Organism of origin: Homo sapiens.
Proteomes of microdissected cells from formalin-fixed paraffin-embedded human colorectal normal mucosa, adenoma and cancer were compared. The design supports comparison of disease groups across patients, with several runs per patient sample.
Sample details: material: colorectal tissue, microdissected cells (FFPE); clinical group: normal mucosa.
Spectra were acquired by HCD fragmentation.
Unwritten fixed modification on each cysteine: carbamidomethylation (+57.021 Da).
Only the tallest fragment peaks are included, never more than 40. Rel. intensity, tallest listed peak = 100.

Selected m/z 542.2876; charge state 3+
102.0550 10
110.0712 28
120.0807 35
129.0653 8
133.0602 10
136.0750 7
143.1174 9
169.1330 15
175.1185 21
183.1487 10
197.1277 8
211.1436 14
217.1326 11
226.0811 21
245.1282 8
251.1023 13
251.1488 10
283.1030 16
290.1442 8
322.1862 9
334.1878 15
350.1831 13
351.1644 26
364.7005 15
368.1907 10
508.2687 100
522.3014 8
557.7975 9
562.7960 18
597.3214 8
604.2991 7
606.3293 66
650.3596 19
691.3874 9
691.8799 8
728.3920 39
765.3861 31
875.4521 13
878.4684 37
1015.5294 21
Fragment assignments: a1 at 102.0550, imm(H) at 110.0712, imm(F) at 120.0807, int(PV-28) at 169.1330, y1 at 175.1185, int(LP-28) at 183.1487, int(PV) at 197.1277, int(LP) at 211.1436, b2-18 at 226.0811, int(HL) at 251.1488, b3-18 at 283.1030, y2 at 322.1862, int(PVH) at 334.1878, y8^2 at 508.2687, y4 at 522.3014, y9^2 at 557.7975, y10-18^2 at 597.3214, y10^2 at 606.3293, y5 at 650.3596, y12^2 at 691.3874, y6 at 765.3861, y7 at 878.4684, y8 at 1015.5294
Candidate: ENGLPVHLDQSIFR
Match confidence: confident, 99%
Mods: none; Elemental formula: C72H113N21O22; Precursor error: +2.5 ppm; Matched intensity: 70%; Cleavages seen: 10 of 13; Organism: Homo sapiens; Precursor neutral mass: 1623.841 Da; Residues the ladder does not order: E1-N2, G3-L4, S11-I12